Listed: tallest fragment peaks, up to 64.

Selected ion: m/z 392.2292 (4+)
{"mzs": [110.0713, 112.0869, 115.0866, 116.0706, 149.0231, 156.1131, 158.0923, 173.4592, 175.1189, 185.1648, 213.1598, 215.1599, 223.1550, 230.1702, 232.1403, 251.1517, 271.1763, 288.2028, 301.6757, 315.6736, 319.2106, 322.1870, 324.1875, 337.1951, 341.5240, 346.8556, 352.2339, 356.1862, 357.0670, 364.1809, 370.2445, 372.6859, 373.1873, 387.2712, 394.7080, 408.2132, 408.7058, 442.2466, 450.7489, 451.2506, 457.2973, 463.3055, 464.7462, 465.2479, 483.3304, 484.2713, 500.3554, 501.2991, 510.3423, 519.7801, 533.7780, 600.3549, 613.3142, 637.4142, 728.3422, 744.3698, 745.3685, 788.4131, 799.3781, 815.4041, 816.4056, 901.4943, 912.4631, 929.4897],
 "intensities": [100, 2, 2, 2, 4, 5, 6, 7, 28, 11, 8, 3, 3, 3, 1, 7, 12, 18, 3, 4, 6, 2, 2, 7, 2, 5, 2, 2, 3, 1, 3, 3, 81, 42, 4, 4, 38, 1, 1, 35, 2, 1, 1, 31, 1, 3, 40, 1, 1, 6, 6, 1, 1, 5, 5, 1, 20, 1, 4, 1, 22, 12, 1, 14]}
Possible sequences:
  [TMT6plex]-RDEDALHLVLR [99%]
PTMs: a TMT 6/10/11-plex tag on the N-terminus
Chemical formula: C65[13C]4H117N20[15N]O20
Backbone bonds with an ion: 9 of 10
Neutral mass: 1564.888 Da
Fragment matches: 175.1189 is y1 +R, 288.2028 is y2 +L, 387.2712 is y3 +V, 500.3554 is y4 +L, 637.4142 is y5 +H, 319.2106 is y5^2, 501.2991 is b2 +[TMT6plex]-RD, 251.1517 is b2^2, 315.6736 is b3^2 +E, 745.3685 is b4 +D, 373.1873 is b4^2, 816.4056 is b5 +A, 408.7058 is b5^2, 929.4897 is b6 +L, 465.2479 is b6^2, 533.7780 is b7^2 +H, 356.1862 is b7^3, 158.0923 is y1-NH3, 271.1763 is y2-NH3, 370.2445 is y3-NH3, 483.3304 is y4-NH3, 484.2713 is b2-NH3, 613.3142 is b3-NH3, 728.3422 is b4-NH3, 364.1809 is b4-H2O^2, 799.3781 is b5-NH3, 912.4631 is b6-NH3, 788.4131 is a5, 901.4943 is a6, 185.1648 is int. LV-CO, 213.1598 is int. LV, 322.1870 is int. ALH, 463.3055 is int. LHLV, 110.0713 is immonium H, 112.0869 is immonium R-NH3, 230.1702 is intact tag

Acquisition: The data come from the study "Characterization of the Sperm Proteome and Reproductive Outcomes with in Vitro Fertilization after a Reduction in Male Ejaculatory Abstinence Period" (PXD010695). Taxon: Homo sapiens. Sample details: material: sperm from semen; clinical group: normal. Digestion: trypsin. MS/MS on Orbitrap Fusion, fragmentation by HCD.